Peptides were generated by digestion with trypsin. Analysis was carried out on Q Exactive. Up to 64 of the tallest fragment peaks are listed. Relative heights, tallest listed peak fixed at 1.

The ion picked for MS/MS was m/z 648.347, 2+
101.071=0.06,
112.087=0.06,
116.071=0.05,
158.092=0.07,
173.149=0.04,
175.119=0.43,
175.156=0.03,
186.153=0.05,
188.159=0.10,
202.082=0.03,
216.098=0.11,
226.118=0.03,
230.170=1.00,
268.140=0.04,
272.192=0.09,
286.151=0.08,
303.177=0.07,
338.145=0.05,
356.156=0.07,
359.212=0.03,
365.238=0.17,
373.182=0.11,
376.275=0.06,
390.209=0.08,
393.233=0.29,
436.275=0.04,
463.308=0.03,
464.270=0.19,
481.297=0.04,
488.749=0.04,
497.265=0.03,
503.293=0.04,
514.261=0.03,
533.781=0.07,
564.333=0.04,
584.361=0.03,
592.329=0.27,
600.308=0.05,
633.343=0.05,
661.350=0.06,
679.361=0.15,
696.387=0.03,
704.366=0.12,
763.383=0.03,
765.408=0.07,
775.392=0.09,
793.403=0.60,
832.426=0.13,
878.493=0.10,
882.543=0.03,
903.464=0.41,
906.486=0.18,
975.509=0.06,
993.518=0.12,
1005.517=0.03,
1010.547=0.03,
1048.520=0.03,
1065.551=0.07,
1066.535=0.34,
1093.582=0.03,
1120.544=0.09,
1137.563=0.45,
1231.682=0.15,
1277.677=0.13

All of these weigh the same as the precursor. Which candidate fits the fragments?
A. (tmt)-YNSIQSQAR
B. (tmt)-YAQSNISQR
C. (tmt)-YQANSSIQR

B, i.e. (tmt)-YAQSNISQR. The number of matched b and y ions is 3 for A, 14 for B and 10 for C.

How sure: 0.99
Ion assignments: 101.071 is Q immonium; 112.087 is R-NH3 immonium; 158.092 is y1-NH3; 175.119 is y1; 202.082 is int(SN); 216.098 is int(QS); 230.170 is whole tag; 286.151 is y2-NH3; 303.177 is y2; 365.238 is a1; 373.182 is y3-NH3; 390.209 is y3; 393.233 is b1; 436.275 is a2; 464.270 is b2; 503.293 is y4; 564.333 is a3; 592.329 is b3; 600.308 is y5-NH3; 661.350 is b4-H2O; 679.361 is b4; 704.366 is y6; 765.408 is a5; 775.392 is b5-H2O; 793.403 is b5; 832.426 is y7; 878.493 is a6; 903.464 is y8; 906.486 is b6; 975.509 is b7-H2O; 993.518 is b7